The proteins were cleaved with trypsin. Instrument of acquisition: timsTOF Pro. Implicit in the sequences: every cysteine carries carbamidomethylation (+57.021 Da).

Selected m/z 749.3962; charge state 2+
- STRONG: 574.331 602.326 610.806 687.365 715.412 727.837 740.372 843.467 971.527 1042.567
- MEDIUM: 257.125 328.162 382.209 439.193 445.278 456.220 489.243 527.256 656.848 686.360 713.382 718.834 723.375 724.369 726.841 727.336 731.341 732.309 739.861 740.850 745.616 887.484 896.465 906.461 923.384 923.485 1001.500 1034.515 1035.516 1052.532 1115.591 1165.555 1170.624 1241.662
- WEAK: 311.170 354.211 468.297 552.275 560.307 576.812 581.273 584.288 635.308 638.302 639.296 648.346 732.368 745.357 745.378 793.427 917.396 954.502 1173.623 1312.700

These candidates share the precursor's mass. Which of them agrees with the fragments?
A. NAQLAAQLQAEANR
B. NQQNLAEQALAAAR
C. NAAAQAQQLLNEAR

C - NAAAQAQQLLNEAR.

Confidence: near certain, 99%
Annotation: 971.527: y8, 1042.567: y9, 843.467: y7, 602.326: y5, 715.412: y6, 489.243: y4, 1170.624: y10, 1241.662: y11, 328.162: b4, 527.256: b6, 257.125: b3, 896.465: b9, 456.220: b5, 656.848: y12^2, 439.193: b5-NH3, 576.812: y10-H2O^2, 648.346: y12-NH3^2, 1312.700: y12, 954.502: y8-NH3